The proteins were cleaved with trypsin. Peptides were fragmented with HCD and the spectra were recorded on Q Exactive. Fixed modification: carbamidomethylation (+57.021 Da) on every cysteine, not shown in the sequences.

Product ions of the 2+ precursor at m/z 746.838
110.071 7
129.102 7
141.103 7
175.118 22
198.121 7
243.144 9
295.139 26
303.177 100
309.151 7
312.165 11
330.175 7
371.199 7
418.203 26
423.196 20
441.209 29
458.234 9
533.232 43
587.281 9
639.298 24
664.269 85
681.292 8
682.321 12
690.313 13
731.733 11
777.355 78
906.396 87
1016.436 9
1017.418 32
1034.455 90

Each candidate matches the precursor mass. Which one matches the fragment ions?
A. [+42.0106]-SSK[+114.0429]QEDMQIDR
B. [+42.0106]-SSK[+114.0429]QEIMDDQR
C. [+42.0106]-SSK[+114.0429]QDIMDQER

Select B ([+42.0106]-SSK[+114.0429]QEIMDDQR).

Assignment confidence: 0.99
What each peak is:
303.177 → y2
1034.455 → y8
906.396 → y7
664.269 → y5
777.355 → y6
533.232 → y4
1017.418 → y8-NH3
441.209 → b3-H2O
418.203 → y3
175.118 → y1
682.321 → y10^2
312.165 → internal SK[+114.0429]-H2O
1016.436 → y8-H2O
458.234 → internal SK[+114.0429]Q
587.281 → b4
330.175 → internal SK[+114.0429]